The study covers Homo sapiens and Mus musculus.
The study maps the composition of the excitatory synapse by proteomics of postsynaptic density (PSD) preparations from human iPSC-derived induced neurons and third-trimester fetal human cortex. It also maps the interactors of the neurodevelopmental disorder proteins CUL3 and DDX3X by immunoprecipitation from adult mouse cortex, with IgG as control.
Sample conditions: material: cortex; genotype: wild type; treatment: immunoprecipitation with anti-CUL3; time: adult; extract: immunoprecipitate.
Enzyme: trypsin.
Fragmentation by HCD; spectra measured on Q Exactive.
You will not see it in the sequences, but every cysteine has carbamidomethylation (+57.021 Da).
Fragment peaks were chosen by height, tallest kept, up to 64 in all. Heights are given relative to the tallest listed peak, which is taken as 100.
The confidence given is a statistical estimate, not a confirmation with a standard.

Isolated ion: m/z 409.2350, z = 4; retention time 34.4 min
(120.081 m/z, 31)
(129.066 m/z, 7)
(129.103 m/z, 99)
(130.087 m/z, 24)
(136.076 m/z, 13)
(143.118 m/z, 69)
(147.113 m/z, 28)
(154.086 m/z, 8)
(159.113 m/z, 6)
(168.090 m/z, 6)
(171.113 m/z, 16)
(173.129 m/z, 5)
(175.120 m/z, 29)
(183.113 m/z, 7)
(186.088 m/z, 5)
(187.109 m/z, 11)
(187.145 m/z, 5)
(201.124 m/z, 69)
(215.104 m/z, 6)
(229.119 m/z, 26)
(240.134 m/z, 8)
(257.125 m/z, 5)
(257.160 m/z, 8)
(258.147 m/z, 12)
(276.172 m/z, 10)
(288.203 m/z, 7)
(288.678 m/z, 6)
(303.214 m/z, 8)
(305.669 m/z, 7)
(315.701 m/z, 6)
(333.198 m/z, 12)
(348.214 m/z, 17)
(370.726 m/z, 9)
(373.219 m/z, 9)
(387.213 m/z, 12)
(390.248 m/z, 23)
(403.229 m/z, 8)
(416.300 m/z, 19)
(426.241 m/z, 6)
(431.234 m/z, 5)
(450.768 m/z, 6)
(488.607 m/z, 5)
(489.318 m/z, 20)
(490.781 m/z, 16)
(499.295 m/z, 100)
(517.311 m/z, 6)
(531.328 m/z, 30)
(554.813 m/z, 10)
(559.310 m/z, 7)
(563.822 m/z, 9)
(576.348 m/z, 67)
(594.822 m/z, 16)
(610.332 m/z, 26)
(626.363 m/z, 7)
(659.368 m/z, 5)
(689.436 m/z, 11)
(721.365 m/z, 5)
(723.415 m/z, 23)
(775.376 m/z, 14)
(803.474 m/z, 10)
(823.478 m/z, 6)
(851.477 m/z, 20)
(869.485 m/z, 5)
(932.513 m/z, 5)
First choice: AVFKAGQENISVSKR
Certainty: fairly confident
Chemical formula: C71H120N22O22 | Mass error: +9.9 ppm | Matched intensity: 32% | Backbone bonds with an ion: 11 of 14
Fragment annotation:
immonium F: 120.081
a2: 143.118
b2: 171.113
y1: 175.120
AGQ internal: 257.125
KAG internal: 257.160
y5²⁺: 288.678
y2: 303.214
y3-NH3: 373.219
y3: 390.248
y13³⁺: 488.607
y4: 489.318
b5: 517.311
y10²⁺: 559.310
y5: 576.348
y11²⁺: 594.822
y6: 689.436
y7: 803.474
y8: 932.513